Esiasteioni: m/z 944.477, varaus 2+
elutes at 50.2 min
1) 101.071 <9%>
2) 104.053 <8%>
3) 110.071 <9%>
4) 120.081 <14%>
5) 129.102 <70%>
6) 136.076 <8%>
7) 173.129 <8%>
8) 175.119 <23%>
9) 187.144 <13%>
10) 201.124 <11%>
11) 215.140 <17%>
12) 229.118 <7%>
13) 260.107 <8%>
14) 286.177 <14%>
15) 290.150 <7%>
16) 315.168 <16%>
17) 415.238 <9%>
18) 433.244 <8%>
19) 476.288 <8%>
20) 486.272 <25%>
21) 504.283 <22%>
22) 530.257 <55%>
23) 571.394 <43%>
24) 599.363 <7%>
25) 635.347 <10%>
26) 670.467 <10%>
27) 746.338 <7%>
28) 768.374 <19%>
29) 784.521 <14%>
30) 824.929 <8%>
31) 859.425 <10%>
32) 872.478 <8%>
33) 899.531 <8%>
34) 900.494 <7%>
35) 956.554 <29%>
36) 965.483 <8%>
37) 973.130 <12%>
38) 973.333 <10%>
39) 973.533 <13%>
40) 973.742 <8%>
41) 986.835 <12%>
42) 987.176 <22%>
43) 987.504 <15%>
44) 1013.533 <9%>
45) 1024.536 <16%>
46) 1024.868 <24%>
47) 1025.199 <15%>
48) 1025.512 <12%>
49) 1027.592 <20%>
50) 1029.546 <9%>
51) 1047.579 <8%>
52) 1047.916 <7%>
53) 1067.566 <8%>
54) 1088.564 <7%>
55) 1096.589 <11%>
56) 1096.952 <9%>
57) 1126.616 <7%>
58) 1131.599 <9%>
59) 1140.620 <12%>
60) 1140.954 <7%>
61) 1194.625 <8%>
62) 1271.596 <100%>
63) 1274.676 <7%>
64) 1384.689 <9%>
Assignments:
ion	m/z
y1 +R	175.12
y4 +PEE	530.26
y11	1271.60
y12 +I	1384.69
b2 +TL	215.14
b3 +A	286.18
b4 +F	433.24
b5 +A	504.28
b10	1027.59
b4-H2O	415.24
b5-H2O	486.27
a2	187.14
a5	476.29
internal AFA	290.15
imm F	120.08
Assignment: TLAFAIPALECIDPEER (99%)
PTMs: none; Molecular formula: C84H134N20O27S; Monoisotopic mass: 1886.9448 Da; Intensity explained: 36%; Bonds covered: 8 of 16; Taxon: Akkermansia muciniphila; Measured neutral mass: 1886.939 Da

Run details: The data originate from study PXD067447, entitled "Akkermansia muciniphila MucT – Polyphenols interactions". The origin of the sample is Akkermansia muciniphila ATCC BAA-835. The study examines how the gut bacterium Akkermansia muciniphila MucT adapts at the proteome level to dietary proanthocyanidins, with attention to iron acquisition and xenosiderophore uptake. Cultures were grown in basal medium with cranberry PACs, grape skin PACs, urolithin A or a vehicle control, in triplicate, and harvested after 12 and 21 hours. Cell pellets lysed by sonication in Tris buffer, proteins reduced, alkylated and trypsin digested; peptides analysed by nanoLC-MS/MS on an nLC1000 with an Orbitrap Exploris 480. Sample conditions: strain: MucT (ATCC BAA-835); material: cells; medium: basal medium; treatment: vehicle control; time: 21 h. The protease here was trypsin. Data were collected with HCD fragmentation on Orbitrap Exploris 480.